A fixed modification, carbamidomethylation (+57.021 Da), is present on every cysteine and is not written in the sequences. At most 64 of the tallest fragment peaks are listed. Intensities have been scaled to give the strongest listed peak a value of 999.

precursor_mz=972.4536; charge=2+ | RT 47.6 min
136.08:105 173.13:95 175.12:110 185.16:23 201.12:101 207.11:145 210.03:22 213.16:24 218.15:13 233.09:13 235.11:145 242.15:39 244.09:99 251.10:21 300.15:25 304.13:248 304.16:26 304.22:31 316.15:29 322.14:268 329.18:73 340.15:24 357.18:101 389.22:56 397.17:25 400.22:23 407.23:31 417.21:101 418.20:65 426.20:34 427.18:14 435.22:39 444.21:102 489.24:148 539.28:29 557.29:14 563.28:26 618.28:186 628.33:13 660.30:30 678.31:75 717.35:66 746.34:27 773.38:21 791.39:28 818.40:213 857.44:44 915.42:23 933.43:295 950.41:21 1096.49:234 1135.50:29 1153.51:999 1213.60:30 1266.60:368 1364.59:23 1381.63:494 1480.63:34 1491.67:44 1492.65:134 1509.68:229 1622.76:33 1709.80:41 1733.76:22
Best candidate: AYSLQDLGYDTVEANER
Probability: 99%
Mods: none
Calculated mass: 1942.8908 Da
Cleavages seen: 15 of 16
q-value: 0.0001
Protein: Riboflavin biosynthesis protein RibBA (ribBA, P74104)
Protein positions: 310-326
Organism: Synechocystis sp.
Fragment matches: y10 = 1153.51 | y12 = 1381.63 | y11 = 1266.60 | y8 = 933.43 | b3 = 322.14 | b3-H2O = 304.13 | y9 = 1096.49 | y13 = 1509.68 | y7 = 818.40 | y5 = 618.28 | y4 = 489.24 | b2 = 235.11 | a2 = 207.11 | y13-NH3 = 1492.65 | y1 = 175.12 | Y immonium = 136.08 | int SLQD = 444.21 | int LQD = 357.18 | int SL = 201.12 | b4-H2O = 417.21 | int QD = 244.09 | int SL-CO = 173.13 | b6 = 678.31 | int SLQ = 329.18 | y6 = 717.35 | y3 = 418.20 | y13-H2O = 1491.67 | y15 = 1709.80 | int LQ = 242.15 | b4 = 435.22 | y14 = 1622.76 | a4 = 407.23 | b6-H2O = 660.30 | y10-H2O = 1135.50 | int DTV = 316.15 | b7 = 791.39 | y13-H2O++ = 746.34 | y2 = 304.16 | b5 = 563.28 | int VEA = 300.15 | y8-H2O = 915.42 | y12-NH3 = 1364.59 | b7-H2O = 773.38 | int YS = 251.10 | int YS-H2O = 233.09

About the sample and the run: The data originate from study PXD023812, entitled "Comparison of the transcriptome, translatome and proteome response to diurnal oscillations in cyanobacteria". Sample organism: Synechocystis sp. PCC 6803 substr. GT-I. Experimental condition: strain: PCC 6803 substrain GT-I; material: cells; medium: BG-11; setting: turbidostat photobioreactor, artificial day-night light regime, 7% CO2. The sample was digested using trypsin. Tandem mass spectra were obtained on Q Exactive HF by means of HCD fragmentation.